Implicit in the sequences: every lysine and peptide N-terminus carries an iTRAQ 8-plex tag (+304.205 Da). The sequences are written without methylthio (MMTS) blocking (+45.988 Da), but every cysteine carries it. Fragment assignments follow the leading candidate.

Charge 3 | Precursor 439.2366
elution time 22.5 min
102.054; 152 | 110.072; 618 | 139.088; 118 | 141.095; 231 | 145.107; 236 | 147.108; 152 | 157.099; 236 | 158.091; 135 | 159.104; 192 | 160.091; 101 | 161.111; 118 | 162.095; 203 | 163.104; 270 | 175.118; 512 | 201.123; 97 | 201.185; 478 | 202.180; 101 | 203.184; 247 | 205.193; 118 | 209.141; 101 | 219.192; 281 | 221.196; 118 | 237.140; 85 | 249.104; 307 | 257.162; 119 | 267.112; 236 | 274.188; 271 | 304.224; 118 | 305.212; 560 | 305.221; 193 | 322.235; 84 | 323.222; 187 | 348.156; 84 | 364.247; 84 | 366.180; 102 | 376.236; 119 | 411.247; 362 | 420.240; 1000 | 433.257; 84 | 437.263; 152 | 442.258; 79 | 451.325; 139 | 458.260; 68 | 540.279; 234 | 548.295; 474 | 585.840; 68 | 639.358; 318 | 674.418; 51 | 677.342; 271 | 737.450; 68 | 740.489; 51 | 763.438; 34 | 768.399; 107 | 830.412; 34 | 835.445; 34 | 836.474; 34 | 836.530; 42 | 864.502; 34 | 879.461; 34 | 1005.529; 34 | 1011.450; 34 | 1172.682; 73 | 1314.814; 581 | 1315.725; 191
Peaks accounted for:
  420.240 b1
  110.072 H immonium
  305.212 whole tag
  175.118 y1
  548.295 b2
  411.247 y3
  639.358 y5
  274.188 y2
  677.342 b3
  540.279 y4
  102.054 E immonium
  158.091 y1-NH3
  257.162 y2-NH3
  768.399 y6
  366.180 internal VEH
Best match: DQEVEHVR
Posterior probability: 99%
Modifications: only the fixed ones
Theoretical neutral mass: 1314.6835 Da
Bond coverage: 7 of 7
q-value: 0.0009
Precursor neutral mass: 1314.688 Da

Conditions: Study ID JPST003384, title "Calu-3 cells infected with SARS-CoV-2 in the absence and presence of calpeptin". Origin (species): Homo sapiens. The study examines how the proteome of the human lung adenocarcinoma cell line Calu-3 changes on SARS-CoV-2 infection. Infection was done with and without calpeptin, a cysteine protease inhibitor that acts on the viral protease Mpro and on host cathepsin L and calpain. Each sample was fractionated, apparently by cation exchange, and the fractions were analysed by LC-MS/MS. Experimental condition: strain: Calu-3; material: cells. The proteins were cleaved with trypsin. Instrument for these spectra: TripleTOF 5600.